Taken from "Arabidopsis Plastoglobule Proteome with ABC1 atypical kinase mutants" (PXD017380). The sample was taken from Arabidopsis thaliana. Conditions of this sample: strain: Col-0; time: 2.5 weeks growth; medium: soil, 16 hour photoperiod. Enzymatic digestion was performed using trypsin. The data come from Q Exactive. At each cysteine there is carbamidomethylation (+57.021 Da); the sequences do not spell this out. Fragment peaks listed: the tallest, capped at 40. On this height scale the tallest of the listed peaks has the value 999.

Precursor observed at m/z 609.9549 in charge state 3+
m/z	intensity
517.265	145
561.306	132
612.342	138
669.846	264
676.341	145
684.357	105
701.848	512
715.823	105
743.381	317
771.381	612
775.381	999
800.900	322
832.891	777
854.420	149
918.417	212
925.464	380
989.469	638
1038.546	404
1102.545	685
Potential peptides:
1) YDFDGKLAM(+15.99)SMTAHPK 0.98
Modified residues: oxidation on M9 | Molecular formula: C80H122N20O25S2 | Calculated monoisotopic mass: 1826.8331 Da | Intensity explained: 91% | Bond coverage: 8 of 15 | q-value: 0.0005 | Precursor neutral mass: 1826.843 Da | Stretches of unproven order: D4-K6, M11-K16
Peak labels: y13-CH4SO(2+) 669.846, y6 684.357, y13(2+) 701.848, y14-CH4SO(2+) 743.381, y7 771.381, y14(2+) 775.381, y15-CH4SO(2+) 800.900, y15(2+) 832.891, y8-CH4SO 854.420, y8 918.417, y9-CH4SO 925.464, y9 989.469, y10-CH4SO 1038.546, y10 1102.545